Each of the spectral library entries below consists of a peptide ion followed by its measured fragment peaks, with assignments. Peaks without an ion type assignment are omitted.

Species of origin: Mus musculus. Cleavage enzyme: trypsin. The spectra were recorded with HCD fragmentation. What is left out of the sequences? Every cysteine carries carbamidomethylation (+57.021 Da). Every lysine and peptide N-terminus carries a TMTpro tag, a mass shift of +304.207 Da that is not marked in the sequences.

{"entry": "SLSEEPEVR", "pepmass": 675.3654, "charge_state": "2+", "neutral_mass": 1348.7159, "mzs": [158.092, 175.119, 257.161, 274.187, 305.214, 326.171, 392.246, 483.256, 500.282, 505.330, 592.360, 629.325, 666.361, 721.404, 822.452, 845.400, 850.446, 958.482, 1048.544, 1076.541, 1175.599], "intensities": [5, 44, 13, 100, 6, 5, 14, 15, 76, 12, 6, 28, 11, 31, 13, 9, 80, 13, 8, 62, 10], "ann": ["y1-NH3", "y1", "y2-NH3", "y2", "intact tag", "int PEV", "b1", "y4-NH3", "y4", "b2", "b3", "y5", "prec-H2O^2+", "b4", "a5", "y7", "b5", "y8", "a7", "b7", "b8"]}
Confidence: high, 99%